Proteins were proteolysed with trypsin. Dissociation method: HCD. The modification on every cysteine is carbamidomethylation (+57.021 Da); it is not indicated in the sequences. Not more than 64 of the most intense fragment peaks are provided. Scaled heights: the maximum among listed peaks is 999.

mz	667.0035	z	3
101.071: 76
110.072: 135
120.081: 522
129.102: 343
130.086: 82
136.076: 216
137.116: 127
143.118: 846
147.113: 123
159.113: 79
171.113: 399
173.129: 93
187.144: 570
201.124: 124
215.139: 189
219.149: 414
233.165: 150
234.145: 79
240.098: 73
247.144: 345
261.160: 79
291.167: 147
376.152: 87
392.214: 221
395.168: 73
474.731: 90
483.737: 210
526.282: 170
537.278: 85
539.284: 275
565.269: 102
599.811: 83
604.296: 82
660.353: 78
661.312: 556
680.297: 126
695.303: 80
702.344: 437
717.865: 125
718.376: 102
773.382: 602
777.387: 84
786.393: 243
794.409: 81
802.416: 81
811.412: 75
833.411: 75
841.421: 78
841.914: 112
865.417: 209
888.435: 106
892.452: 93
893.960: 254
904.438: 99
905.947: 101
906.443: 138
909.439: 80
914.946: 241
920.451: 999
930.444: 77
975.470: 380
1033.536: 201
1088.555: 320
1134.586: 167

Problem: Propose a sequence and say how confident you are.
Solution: AVEQHN(deam)GKTIFAYFTGSK
Posterior probability: 99%

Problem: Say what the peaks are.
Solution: 920.451 [y8] | 143.118 [a2] | 773.382 [y7] | 187.144 [int TI-CO] | 120.081 [Imm-F] | 702.344 [y6] | 171.113 [b2] | 129.102 [y1-H2O] | 539.284 [y5] | 786.393 [y14^2] | 914.946 [y16^2] | 392.214 [y4] | 136.076 [Imm-Y] | 483.737 [b9^2] | 865.417 [b8] | 1033.536 [y9] | 215.139 [int TI] | 1134.586 [y10] | 233.165 [int IF-CO] | 291.167 [y3] | 906.443 [y16-H2O^2 M+1] | 110.072 [Imm-H] | 680.297 [b6] | 717.865 [y13^2] | 147.113 [y1] | 841.914 [y15-NH3^2] | 565.269 [b5] | 905.947 [y16-H2O^2] | 474.731 [b9-H2O^2] | 537.278 [a5] | 777.387 [y14-H2O^2] | 130.086 [y1-NH3] | 261.160 [int IF] | 234.145 [y2] | 660.353 [y12^2] | 841.421 [y15-H2O^2] | 101.071 [Imm-Q] | 395.168 [int EQH]